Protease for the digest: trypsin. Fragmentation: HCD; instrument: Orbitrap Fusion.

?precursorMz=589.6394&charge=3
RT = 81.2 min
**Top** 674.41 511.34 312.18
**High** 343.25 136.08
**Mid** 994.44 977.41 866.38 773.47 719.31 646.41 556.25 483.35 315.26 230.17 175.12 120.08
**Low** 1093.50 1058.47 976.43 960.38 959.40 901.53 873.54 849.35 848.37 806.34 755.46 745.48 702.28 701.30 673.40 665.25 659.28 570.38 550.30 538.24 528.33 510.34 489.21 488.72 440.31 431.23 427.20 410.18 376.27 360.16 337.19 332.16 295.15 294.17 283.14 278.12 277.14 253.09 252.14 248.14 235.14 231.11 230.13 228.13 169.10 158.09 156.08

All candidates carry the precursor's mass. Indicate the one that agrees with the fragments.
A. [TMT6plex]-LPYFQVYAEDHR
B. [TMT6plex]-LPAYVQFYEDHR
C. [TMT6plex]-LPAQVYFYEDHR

Chosen: B ([TMT6plex]-LPAYVQFYEDHR). In terms of matched b and y ions, the counts are 6 for A, 15 for B and 11 for C.

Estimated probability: 99%
What each peak is:
120.08	imm F
136.08	imm Y
158.09	y1-NH3
169.10	int PA
175.12	y1
228.13	int VQ
230.17	tag ion
253.09	int DH
294.17	y2-H2O
295.15	y2-NH3
312.18	y2
315.26	a1
332.16	int PAY
343.25	b1
360.16	y5^2
410.18	y3-NH3
427.20	y3
431.23	int PAYV
440.31	b2
483.35	a3
488.72	y7-H2O^2
489.21	y7-NH3^2
511.34	b3
538.24	y4-H2O
556.25	y4
646.41	a4
674.41	b4
701.30	y5-H2O
702.28	y5-NH3
719.31	y5
745.48	a5
755.46	b5-H2O
773.47	b5
848.37	y6-H2O
849.35	y6-NH3
866.38	y6
873.54	a6
901.53	b6
976.43	y7-H2O
977.41	y7-NH3
994.44	y7
1093.50	y8